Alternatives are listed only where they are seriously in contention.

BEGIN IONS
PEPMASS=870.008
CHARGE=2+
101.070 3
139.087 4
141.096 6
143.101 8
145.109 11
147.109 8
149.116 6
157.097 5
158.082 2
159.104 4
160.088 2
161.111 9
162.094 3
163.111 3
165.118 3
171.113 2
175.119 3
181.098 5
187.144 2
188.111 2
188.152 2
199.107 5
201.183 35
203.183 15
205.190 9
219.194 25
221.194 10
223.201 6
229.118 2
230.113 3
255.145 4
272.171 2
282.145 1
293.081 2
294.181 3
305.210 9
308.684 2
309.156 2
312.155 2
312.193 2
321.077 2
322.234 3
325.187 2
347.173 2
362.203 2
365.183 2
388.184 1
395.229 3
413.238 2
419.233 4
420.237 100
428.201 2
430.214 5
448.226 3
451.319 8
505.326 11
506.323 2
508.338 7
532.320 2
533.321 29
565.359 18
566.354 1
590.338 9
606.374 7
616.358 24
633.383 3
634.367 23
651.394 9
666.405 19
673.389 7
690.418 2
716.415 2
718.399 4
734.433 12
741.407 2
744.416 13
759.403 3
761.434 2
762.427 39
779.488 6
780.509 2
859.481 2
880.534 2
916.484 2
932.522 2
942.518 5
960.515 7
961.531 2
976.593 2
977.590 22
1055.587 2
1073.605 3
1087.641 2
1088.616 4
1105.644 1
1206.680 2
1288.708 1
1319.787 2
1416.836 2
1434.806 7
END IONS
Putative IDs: {"(itraq8)-DLTQPTITGGK(itraq8)": "very strong"}
Modified residues: an iTRAQ 8-plex tag on the N-terminus and an iTRAQ 8-plex tag on K11
Formula: C62[13C]14H131N19[15N]2O24
Share of listed intensity explained: 59%
Bond coverage: 10 of 10
Species: Phaeodactylum tricornutum
Precursor neutral mass: 1738.001 Da
Order not shown by the fragments: none
Marked peaks:
| m/z | ion |
|---|---|
| 420.24 | b1 |
| 762.43 | b4 |
| 533.32 | b2 |
| 616.36 | b3-H2O |
| 634.37 | b3 |
| 977.59 | y7 |
| 666.41 | y4 |
| 565.36 | y3 |
| 744.42 | b4-H2O |
| 734.43 | a4 |
| 505.33 | a2 |
| 651.39 | y10-H2O++ |
| 305.21 | cleaved tag |
| 451.32 | y1 |
| 960.52 | b6 |
| 508.34 | y2 |
| 606.37 | a3 |
| 779.49 | y5 |
| 199.11 | internal-PT |
| 942.52 | b6-H2O |
| 181.10 | internal-PT-H2O |
| 1088.62 | y8-NH3 |
| 294.18 | internal-PTI-H2O |
| 230.11 | internal-TQ |
| 1073.61 | b7 |
| 101.07 | immonium Q |
| 171.11 | internal-PT-CO |
| 880.53 | y6 |
| 312.19 | internal-PTI |
| 859.48 | b5 |
| 1206.68 | y9 |
| 1055.59 | b7-H2O |
| 413.24 | internal-PTIT |
| 1087.64 | y8-H2O |
| 1319.79 | y10 |
| 1105.64 | y8 |
| 1288.71 | b10 |

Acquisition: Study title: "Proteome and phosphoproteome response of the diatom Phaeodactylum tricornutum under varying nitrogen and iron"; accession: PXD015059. The specimen is from Phaeodactylum tricornutum. Experimental condition: material: cells. Proteolysis: trypsin. Instrument | LTQ Orbitrap Velos.